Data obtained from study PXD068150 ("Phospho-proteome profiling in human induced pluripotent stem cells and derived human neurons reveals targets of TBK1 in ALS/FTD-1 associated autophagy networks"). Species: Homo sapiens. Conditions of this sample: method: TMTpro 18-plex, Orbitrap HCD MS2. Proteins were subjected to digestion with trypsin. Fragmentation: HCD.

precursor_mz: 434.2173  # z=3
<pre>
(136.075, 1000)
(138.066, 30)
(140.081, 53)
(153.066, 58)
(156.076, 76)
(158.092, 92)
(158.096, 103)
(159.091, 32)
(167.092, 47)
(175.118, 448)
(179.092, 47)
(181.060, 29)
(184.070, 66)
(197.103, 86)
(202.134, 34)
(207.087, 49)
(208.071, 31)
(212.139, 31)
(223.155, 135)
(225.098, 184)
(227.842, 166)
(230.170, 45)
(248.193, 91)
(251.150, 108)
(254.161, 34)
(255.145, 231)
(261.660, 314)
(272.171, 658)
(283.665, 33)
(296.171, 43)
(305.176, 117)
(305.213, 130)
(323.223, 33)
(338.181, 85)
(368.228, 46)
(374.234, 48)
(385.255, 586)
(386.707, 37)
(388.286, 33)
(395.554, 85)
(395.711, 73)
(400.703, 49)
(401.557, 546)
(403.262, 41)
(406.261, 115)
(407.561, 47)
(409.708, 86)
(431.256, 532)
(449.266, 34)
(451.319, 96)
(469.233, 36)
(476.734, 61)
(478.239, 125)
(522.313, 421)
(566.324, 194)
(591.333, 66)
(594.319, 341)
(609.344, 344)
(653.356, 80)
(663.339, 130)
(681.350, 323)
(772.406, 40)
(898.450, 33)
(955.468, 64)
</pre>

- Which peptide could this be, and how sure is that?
  (+304.21)-S(+79.97)GYSHLPR, probability 99%

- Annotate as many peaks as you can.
  Y immonium 136.075, y1-NH3 158.092, y1 175.118, int(SH-CO) 197.103, int(SH-H2O) 207.087, int(HL-CO) 223.155, int(SH) 225.098, int(HL) 251.150, y2-H2O 254.161, y2-NH3 255.145, y4++ 261.660, y2 272.171, y5-H2O++ 296.171, y5++ 305.176, whole tag 305.213, int(SHL) 338.181, y3-NH3 368.228, y3 385.255, y6++ 386.707, precursor-H3PO4+++ 401.557, b5-H3PO4++ 409.708, b2-H3PO4 431.256, y4 522.313, y5-H2O 591.333, b3-H3PO4 594.319, y5 609.344, b4-H3PO4 681.350, y6 772.406